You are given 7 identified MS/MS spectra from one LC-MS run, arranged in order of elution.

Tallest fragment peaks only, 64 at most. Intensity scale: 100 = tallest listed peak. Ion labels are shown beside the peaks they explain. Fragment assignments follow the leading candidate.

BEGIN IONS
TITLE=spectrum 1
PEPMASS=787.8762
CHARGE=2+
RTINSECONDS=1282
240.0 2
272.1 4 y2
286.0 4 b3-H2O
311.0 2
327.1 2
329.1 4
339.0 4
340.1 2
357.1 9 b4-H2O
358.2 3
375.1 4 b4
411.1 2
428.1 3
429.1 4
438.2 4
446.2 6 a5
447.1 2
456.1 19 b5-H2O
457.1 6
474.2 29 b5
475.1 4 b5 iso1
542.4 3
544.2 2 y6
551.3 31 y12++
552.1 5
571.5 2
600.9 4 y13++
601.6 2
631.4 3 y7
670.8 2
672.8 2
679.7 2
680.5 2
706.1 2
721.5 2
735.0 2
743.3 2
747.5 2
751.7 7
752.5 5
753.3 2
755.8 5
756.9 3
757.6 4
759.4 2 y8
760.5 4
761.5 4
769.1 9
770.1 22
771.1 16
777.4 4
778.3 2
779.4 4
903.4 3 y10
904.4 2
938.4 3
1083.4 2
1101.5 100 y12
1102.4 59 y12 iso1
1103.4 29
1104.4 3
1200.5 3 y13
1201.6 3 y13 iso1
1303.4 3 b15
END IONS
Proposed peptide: ESSAVPTGSQSSGGAPR
Match confidence: 99%
Molecular formula: C62H103N21O27
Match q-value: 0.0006
Order taken from the database: E1-A4, P6-T7, G8-S9, S12-A15, P16-R17

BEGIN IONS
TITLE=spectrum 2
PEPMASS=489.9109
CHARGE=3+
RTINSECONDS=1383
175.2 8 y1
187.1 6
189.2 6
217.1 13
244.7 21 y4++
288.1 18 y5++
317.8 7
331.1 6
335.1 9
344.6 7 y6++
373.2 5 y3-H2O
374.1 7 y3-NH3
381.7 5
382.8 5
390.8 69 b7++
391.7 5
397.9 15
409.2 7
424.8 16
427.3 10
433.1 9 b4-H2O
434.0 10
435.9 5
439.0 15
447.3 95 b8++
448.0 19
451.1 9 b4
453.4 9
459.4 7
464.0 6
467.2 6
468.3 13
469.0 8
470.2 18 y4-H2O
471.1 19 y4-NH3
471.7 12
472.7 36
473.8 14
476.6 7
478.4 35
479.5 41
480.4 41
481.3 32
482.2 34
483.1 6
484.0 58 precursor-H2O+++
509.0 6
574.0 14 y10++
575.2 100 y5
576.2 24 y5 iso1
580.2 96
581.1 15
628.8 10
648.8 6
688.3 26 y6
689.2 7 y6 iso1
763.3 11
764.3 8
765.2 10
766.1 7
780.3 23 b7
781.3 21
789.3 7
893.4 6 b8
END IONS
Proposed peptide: HAIESNQLSPTDR
Match confidence: 99%
Molecular formula: C60H98N20O23
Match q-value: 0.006
Order taken from the database: H1-I3, S5-Q7, P10-D12

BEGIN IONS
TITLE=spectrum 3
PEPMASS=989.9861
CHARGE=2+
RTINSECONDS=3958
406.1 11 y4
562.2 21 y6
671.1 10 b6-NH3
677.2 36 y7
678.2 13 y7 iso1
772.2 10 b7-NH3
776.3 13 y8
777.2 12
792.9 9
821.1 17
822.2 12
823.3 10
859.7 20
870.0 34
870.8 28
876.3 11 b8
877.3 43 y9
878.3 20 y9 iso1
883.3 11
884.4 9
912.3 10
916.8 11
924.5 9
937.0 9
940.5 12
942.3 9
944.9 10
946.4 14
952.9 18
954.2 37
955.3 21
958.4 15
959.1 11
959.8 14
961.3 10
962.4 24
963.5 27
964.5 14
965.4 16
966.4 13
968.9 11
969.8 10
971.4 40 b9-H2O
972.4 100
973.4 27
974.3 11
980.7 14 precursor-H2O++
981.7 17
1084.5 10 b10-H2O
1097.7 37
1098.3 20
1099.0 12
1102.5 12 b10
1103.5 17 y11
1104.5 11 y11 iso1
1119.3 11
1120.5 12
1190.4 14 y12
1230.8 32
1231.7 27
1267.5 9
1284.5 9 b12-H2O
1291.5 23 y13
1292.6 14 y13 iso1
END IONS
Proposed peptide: QMAEEVTSILTVDGVSGDK
Match confidence: 90%
Molecular formula: C82H139N21O33S
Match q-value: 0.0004
Order taken from the database: Q1-V6, G14-V15, S16-K19

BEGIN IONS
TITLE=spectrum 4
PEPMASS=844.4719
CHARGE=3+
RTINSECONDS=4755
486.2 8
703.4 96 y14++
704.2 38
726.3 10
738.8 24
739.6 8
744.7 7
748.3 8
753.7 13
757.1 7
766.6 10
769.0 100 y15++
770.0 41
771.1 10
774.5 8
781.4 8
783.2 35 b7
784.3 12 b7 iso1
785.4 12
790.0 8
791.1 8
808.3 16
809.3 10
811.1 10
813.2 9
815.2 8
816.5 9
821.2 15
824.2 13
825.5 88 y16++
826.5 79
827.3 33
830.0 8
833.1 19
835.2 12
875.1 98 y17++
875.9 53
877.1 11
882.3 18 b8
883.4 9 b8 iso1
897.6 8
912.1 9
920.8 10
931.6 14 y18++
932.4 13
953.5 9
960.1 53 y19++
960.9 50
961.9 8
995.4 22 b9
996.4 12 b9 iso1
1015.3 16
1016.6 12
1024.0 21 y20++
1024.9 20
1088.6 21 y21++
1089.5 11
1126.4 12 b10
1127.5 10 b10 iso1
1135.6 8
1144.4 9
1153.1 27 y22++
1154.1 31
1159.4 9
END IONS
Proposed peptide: LIEEQGIVLMPGVQDALSAAIVHK
Match confidence: 90%
Molecular formula: C113H191N29O34S
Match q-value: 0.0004
Order taken from the database: P11-K24

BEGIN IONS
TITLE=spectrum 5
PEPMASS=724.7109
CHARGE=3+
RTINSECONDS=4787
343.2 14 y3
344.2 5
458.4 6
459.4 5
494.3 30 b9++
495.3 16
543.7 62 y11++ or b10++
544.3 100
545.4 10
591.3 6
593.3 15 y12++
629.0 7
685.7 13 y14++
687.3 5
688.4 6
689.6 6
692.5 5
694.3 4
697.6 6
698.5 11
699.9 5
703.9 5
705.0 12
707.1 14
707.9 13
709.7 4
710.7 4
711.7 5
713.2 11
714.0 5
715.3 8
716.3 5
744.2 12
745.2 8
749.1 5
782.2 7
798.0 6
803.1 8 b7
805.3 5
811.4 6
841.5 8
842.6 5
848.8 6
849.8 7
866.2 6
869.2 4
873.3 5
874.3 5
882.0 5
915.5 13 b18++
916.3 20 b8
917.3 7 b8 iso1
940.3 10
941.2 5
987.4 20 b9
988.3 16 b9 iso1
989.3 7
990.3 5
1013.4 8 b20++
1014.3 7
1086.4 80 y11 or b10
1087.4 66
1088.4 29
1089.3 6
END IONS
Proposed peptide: VDC(+57.02)PLFAIAVPGDFNGGVPVK
Match confidence: 90%
Molecular formula: C100H154N24O28S
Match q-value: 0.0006
Order taken from the database: V1-A7, V10-V18, P19-V20

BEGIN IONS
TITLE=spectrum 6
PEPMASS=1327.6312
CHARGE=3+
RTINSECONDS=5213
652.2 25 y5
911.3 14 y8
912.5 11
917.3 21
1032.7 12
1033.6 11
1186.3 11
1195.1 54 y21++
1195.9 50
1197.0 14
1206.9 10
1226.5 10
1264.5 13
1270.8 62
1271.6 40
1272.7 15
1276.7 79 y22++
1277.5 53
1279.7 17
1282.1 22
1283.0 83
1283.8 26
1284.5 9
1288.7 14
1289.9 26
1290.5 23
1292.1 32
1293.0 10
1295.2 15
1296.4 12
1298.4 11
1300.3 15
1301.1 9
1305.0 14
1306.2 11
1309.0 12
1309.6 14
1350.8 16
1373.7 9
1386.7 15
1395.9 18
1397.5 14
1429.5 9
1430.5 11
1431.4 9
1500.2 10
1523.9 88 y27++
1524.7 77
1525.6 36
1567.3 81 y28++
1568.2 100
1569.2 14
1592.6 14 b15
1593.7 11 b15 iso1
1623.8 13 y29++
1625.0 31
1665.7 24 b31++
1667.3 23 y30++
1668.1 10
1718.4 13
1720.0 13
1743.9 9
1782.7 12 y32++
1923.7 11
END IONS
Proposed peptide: AAFQETSLSPANLVYPLFIHEGEEDTPIGAMPGC(+57.02)YR
Match confidence: 90%
Molecular formula: C178H266N44O56S2
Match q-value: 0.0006
Order taken from the database: A1-Q4, E5-T6, P10-V14, P16-I28, G29-M31, P32-R36

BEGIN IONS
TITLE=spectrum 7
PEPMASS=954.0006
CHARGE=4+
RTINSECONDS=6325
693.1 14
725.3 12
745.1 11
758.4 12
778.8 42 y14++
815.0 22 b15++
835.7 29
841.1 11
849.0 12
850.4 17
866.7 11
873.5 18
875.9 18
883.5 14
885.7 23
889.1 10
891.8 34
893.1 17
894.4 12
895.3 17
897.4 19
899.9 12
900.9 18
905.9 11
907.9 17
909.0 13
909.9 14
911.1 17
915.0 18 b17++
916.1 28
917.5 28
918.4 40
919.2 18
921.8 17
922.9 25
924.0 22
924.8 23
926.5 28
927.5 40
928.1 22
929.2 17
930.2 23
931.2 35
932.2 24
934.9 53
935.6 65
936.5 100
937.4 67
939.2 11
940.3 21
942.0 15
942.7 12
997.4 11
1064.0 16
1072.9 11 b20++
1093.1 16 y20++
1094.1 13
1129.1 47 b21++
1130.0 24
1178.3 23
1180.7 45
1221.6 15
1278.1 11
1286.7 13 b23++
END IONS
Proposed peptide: RPASNMDPYVVTALLAETTILWEPTLEAEALAAQK
Match confidence: 90%
Molecular formula: C171H274N42O54S
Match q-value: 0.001
Order taken from the database: R1-L15, A16-E17, T18-I20, W22-E23, P24-K35

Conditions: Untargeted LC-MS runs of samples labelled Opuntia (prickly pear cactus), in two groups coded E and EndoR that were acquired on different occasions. Digested with trypsin. The method of fragmentation was CID. Fragment masses are of low resolution, good to about 0.5 m/z.